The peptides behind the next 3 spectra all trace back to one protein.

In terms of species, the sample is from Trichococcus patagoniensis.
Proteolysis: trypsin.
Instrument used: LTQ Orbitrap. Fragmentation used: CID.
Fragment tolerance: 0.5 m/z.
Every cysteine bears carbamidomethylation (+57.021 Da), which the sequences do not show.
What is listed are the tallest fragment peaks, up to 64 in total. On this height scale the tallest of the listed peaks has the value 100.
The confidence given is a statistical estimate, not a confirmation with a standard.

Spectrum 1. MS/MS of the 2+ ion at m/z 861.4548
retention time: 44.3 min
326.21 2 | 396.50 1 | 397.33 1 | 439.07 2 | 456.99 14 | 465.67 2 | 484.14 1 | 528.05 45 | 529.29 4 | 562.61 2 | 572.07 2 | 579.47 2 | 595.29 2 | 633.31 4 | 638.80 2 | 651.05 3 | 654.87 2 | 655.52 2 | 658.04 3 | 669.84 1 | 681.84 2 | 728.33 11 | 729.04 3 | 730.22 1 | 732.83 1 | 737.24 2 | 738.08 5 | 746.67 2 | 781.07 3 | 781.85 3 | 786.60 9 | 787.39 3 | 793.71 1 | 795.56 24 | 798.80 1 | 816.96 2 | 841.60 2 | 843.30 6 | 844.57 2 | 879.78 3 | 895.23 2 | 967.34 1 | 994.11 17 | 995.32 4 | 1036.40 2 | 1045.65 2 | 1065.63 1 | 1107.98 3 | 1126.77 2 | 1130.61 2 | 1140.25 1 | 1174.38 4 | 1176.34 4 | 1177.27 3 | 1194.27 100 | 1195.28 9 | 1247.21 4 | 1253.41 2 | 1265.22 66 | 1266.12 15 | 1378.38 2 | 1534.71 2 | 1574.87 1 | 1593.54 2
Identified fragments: 456.99 -> y4; 528.05 -> y5 +A; 728.33 -> y7 +SL; 1378.38 -> y12; 781.85 -> b6; 994.11 -> b8 +IV; 1194.27 -> b10 +SL; 1265.22 -> b11 +A; 795.56 -> b14++ +PEV; 1176.34 -> b10-H2O; 1247.21 -> b11-H2O; 786.60 -> b14-H2O++; 1195.28 -> b10 isotope; 1266.12 -> b11 isotope
Proposed peptide: DNNYM[Oxidation]KIVSLAPEVL
Estimated confidence: 90%

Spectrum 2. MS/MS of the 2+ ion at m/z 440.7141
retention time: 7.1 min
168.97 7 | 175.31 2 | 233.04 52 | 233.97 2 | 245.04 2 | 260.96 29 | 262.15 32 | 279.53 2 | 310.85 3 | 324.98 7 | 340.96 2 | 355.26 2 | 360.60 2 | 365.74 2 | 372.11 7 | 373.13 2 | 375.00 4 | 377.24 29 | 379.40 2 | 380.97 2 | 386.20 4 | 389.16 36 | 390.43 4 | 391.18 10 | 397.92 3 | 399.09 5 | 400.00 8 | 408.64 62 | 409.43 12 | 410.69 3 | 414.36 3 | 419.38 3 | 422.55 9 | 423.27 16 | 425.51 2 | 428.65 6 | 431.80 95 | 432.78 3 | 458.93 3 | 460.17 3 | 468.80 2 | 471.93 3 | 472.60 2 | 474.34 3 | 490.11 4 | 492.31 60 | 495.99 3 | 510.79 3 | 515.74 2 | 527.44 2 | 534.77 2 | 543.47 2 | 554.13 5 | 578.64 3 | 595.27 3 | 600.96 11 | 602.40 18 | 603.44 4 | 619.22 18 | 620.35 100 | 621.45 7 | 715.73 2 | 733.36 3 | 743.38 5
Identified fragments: 262.15 -> y2 +SR; 391.18 -> y3 +E; 492.31 -> y4 +T; 620.35 -> y5 +Q; 733.36 -> y6 +I; 260.96 -> b2 +M[Oxidation]I; 389.16 -> b3 +Q; 619.22 -> b5 +TE; 372.11 -> b3-NH3; 233.04 -> a2; 431.80 -> parent-H2O++; 621.45 -> y5 isotope
Proposed peptide: M[Oxidation]IQTESR
Estimated confidence: 99%

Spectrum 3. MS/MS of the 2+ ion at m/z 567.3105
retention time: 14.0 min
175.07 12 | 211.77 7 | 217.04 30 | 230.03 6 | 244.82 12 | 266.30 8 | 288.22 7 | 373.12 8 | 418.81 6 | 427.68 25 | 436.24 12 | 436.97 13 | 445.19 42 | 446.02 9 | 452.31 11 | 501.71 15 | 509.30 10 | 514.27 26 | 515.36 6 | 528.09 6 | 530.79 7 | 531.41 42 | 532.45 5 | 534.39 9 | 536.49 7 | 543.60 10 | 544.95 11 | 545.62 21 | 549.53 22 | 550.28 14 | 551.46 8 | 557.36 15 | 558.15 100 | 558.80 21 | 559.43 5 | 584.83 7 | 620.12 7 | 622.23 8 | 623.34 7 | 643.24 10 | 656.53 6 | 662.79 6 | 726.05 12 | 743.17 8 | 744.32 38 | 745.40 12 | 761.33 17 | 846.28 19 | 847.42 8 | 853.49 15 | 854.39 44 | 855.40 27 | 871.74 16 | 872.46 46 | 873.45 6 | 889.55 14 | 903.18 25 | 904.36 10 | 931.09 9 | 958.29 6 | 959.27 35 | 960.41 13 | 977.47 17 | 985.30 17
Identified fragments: 175.07 -> y1 +R; 288.22 -> y2 +L; 531.41 -> y4 +SR; 266.30 -> y4++; 761.33 -> y6 +TE; 889.55 -> y7 +Q; 445.19 -> y7++; 501.71 -> y8++ +I; 244.82 -> b2 +MI; 373.12 -> b3 +Q; 846.28 -> b7; 959.27 -> b8 +L; 514.27 -> y4-NH3; 643.24 -> y5-NH3; 744.32 -> y6-NH3; 217.04 -> a2; 558.15 -> parent-H2O++; 515.36 -> y4-NH3 isotope; 532.45 -> y4 isotope; 745.40 -> y6-NH3 isotope; 847.42 -> b7 isotope; 960.41 -> b8 isotope
Proposed peptide: MIQTESRLR
Estimated confidence: 99%

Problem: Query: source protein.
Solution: Large ribosomal subunit protein uL14 (rplN, A0A2T5IP84).

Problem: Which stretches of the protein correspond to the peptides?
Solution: MIQTESR (1-7), MIQTESRLR (1-9), DNNYMKIVSLAPEVL (108-122).

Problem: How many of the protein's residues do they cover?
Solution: The protein has 122 residues and they cover 24 of them (20%).